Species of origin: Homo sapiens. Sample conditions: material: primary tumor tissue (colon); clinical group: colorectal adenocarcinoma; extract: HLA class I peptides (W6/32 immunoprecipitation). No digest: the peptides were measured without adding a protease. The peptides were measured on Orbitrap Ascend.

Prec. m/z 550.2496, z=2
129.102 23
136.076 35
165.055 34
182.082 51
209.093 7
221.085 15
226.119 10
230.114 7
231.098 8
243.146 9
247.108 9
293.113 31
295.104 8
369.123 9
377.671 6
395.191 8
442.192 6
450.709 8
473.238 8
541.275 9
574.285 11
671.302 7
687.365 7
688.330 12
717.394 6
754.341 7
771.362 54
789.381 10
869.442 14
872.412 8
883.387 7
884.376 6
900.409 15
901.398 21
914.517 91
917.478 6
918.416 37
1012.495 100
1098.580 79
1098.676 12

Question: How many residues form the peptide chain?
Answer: The peptide is 9 residues long.

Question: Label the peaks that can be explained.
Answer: {"182.082": "y1 +Y", "243.146": "b2 +NK", "473.238": "b4 +TE", "574.285": "b5 +T", "688.330": "b6 +N", "789.381": "b7 +T", "395.191": "b7^2+", "918.416": "b8 +E", "293.113": "y2-H2O", "226.119": "b2-NH3", "671.302": "b6-NH3", "771.362": "b7-H2O", "900.409": "b8-H2O", "901.398": "b8-NH3", "450.709": "b8-H2O^2+", "231.098": "internal TE", "136.076": "immonium Y"}

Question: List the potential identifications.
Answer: NKTETNTEY
How sure: 0.98

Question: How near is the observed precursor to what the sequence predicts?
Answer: Calculated m/z: 550.2487; error: +1.6 ppm.

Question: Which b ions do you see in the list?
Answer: b2, b4, b5, b6, b7 and b8.

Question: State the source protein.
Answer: Telomere-associated protein RIF1 (RIF1, Q5UIP0), residues 2083 to 2091.

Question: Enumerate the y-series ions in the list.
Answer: y1.